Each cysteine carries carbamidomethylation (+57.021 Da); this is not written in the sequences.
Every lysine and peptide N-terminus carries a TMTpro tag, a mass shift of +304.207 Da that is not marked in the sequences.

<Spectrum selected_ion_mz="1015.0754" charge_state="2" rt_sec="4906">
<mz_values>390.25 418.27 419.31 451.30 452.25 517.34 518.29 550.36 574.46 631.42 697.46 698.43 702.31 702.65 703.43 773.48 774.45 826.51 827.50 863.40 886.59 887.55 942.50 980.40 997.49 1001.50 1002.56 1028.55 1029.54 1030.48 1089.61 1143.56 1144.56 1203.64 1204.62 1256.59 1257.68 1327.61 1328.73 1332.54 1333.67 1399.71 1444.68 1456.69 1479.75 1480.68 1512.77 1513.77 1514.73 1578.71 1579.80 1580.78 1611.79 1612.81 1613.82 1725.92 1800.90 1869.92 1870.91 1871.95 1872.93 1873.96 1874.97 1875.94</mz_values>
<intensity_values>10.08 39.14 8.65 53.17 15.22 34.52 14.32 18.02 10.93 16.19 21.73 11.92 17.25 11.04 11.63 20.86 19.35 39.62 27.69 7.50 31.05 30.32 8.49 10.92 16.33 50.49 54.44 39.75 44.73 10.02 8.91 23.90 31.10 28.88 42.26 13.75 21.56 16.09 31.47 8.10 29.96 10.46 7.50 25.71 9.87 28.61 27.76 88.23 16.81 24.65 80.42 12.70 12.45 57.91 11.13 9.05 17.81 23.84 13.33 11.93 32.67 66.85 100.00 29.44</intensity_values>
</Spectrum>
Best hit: LVGGAALDSDEFVK
Estimated probability: 99%
Intensity explained: 37%
Bond coverage: 12 of 13
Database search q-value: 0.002
Measured neutral mass: 2028.136 Da
Peptide ends: one end was not made by the enzyme
Fragment assignments:
390.25,a1
418.27,b1
419.31,b1 iso1
451.30,y1
452.25,y1 iso1
517.34,b2
518.29,b2 iso1
550.36,y2
574.46,b3
631.42,b4
697.46,y3
698.43,y3 iso1
702.31,b5
773.48,b6
826.51,y4
886.59,b7
1001.50,b8
1028.55,y6
1143.56,y7
1203.64,b10
1256.59,y8
1327.61,y9
1332.54,b11
1479.75,b12
1512.77,y12
1578.71,b13
1611.79,y13

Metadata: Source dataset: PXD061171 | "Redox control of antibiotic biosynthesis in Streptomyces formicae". This one is from Streptomyces formicae. Sample conditions: material: whole-cell biomass; medium: SFM agar; time: 5 days growth. Peptides were produced with trypsin as the protease. Spectra from Orbitrap Eclipse, fragmentation method CID. Low-resolution MS/MS; allow 0.5 m/z on fragment masses.